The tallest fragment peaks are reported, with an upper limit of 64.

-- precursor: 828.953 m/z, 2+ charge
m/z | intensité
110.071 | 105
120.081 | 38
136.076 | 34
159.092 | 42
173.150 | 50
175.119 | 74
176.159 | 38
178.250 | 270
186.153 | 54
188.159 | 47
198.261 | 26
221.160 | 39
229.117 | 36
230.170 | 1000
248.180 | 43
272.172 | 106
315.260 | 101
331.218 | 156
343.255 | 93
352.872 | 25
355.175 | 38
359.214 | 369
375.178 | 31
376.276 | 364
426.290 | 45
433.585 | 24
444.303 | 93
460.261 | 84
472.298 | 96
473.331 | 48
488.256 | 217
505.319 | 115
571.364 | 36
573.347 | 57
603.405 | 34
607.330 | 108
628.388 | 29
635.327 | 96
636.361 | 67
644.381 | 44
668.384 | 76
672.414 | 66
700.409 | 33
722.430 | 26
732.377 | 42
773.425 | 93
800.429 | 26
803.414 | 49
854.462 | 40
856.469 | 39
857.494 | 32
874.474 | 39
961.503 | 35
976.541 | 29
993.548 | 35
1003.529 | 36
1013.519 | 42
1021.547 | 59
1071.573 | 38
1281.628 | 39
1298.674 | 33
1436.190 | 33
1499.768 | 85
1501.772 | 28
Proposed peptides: {"[+229.1629]-EITAETFMEK[+229.1629]": "secure"}
Modified residues: a TMT 6/10/11-plex tag on the N-terminus and a TMT 6/10/11-plex tag on K10; Matched intensity: 51%; Bond coverage: 9 of 9; From protein: Growth arrest-specific protein 2 (GAS2, O43903); Organism: Homo sapiens
What each peak is: 230.170 = tag ion | 359.214 = b1 | 376.276 = y1 | 331.218 = a1 | 505.319 = y2 | 472.298 = b2 | 444.303 = a2 | 773.425 = b5 | 636.361 = y3 | 1021.547 = b7 | 573.347 = b3 | 644.381 = b4 | 1013.519 = y6 | 856.469 = b6-H2O | 1281.628 = b9 | 874.474 = b6 | 120.081 = immonium F | 1003.529 = b7-H2O | 993.548 = a7

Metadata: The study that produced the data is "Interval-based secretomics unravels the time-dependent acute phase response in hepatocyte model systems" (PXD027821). The sample was sourced from Homo sapiens. The sample: material: secretome (cell culture supernatant). Cleavage enzyme: trypsin. Spectra from Q Exactive.